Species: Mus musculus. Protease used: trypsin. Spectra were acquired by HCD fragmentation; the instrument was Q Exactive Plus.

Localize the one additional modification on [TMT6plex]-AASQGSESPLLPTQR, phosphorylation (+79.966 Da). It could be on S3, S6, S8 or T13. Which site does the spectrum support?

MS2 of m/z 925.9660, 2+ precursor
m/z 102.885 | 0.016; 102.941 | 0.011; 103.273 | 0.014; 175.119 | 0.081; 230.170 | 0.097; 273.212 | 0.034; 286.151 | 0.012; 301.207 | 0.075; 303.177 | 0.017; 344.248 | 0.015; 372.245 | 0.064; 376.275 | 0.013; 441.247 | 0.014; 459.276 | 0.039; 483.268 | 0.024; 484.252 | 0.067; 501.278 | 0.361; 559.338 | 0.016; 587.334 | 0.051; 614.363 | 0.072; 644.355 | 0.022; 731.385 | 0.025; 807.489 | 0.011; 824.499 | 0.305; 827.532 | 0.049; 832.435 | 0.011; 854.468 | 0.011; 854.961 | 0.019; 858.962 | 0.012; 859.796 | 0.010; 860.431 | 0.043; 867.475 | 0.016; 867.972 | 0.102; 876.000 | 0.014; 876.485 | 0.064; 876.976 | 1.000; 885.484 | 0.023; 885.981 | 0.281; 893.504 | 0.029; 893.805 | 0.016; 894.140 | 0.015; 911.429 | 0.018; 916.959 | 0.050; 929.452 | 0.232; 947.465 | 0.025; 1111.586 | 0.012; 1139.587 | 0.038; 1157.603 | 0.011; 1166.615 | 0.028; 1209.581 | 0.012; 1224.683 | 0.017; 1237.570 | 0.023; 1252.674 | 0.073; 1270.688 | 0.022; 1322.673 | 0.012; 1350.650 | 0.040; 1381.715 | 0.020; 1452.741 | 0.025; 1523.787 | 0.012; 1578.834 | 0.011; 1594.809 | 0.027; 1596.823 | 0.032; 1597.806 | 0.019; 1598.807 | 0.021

Supporting ion data: b6 at 731.385 and b7 at 860.431. Fit: S8, not S6. S8 fits b3 at 459.276, b4 at 587.334 and b7 at 860.431; the alternative, S3, fails to. Checked against y4 at 501.278, y5 at 614.363 and y7 at 824.499: S8 fits, no fit for T13. It sits on S8: [TMT6plex]-AASQGSES[Phospho]PLLPTQR.

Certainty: 99%
Peak identities:
m/z 876.976: precursor-H3PO4(2+)
m/z 501.278: y4
m/z 824.499: y7
m/z 929.452: b8-H3PO4
m/z 230.170: intact tag
m/z 175.119: y1
m/z 301.207: b1
m/z 1252.674: b11-H3PO4
m/z 614.363: y5
m/z 484.252: y4-NH3
m/z 372.245: b2
m/z 587.334: b4
m/z 916.959: precursor-H2O(2+)
m/z 860.431: b7
m/z 1350.650: b11
m/z 459.276: b3
m/z 1139.587: b10-H3PO4
m/z 273.212: a1
m/z 1166.615: y11-H3PO4
m/z 1452.741: y14-H3PO4
m/z 731.385: b6
m/z 483.268: y4-H2O
m/z 1237.570: b10
m/z 644.355: b5
m/z 1381.715: y13-H3PO4
m/z 303.177: y2
m/z 559.338: a4
m/z 344.248: a2
m/z 286.151: y2-NH3
m/z 832.435: a7
m/z 1578.834: b14-H3PO4